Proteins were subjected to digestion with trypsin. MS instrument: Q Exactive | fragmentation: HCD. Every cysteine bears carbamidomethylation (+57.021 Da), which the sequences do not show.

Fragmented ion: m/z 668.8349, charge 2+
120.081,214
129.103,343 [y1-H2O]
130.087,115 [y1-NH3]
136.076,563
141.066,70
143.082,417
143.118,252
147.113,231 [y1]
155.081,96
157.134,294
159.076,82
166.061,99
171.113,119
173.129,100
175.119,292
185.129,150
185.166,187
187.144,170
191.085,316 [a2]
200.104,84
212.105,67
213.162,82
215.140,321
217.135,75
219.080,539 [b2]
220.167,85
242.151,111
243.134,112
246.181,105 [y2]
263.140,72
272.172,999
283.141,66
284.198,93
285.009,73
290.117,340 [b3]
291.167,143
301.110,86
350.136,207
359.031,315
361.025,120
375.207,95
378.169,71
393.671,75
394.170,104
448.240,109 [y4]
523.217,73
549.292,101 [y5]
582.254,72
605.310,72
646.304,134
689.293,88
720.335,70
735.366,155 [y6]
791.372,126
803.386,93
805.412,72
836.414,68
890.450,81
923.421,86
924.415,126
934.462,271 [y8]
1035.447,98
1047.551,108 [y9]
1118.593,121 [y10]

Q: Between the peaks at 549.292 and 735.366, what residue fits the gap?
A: The separation is 186.074, consistent with tryptophan (W) at residue mass 186.079.

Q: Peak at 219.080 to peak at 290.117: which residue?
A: Gap of 71.037 observed, consistent with residue mass 71.037 for alanine (A).

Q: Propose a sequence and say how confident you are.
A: SMAIAQWTSDVK
Match probability: 99%

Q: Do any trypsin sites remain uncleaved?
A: None.